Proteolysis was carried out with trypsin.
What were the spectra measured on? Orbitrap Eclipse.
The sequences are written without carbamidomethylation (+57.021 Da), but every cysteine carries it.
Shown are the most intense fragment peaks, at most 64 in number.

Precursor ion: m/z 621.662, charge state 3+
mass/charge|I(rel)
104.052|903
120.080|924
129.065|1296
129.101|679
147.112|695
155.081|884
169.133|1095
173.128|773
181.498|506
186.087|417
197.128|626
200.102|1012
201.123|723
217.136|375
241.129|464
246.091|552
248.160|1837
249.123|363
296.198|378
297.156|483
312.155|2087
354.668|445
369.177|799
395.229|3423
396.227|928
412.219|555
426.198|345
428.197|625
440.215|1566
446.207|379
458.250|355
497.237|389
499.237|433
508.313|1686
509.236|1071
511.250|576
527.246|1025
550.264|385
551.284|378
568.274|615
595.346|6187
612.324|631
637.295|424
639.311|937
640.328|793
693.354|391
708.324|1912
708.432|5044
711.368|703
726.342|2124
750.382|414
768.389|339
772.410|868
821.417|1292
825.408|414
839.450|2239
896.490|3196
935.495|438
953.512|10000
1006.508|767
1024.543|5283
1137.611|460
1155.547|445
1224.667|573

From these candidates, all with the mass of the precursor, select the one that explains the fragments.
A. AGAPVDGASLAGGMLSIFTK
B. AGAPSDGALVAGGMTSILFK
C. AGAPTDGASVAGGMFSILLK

Answer: A, AGAPVDGASLAGGMLSIFTK. The counts of b and y ions that match are 19 for A, 9 for B and 4 for C.

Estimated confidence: 0.99
Peak labels: 104.05 -> M immonium, 120.08 -> F immonium, 129.07 -> b2+, 129.10 -> y1-H2O+, 147.11 -> y1+, 169.13 -> internal-PV-CO, 173.13 -> internal-SL-CO, 186.09 -> internal-AGG, 197.13 -> internal-PV, 200.10 -> b3+, 201.12 -> internal-SL, 246.09 -> internal-GGM, 248.16 -> y2+, 249.12 -> internal-FT, 297.16 -> b4+, 312.16 -> internal-PVD, 369.18 -> internal-PVDG, 395.23 -> y3+, 396.23 -> b5+, 440.22 -> internal-PVDGA, 508.31 -> y4+, 511.25 -> b6+, 527.25 -> internal-PVDGAS, 550.26 -> b7-H2O+, 568.27 -> b7+, 595.35 -> y5+, 639.31 -> b8+, 708.32 -> b9-H2O+, 708.43 -> y6+, 726.34 -> b9+, 821.42 -> b10-H2O+, 896.49 -> y8+, 935.50 -> y9-H2O+, 953.51 -> y9+, 1024.54 -> y10+, 1155.55 -> b14+, 1224.67 -> y12+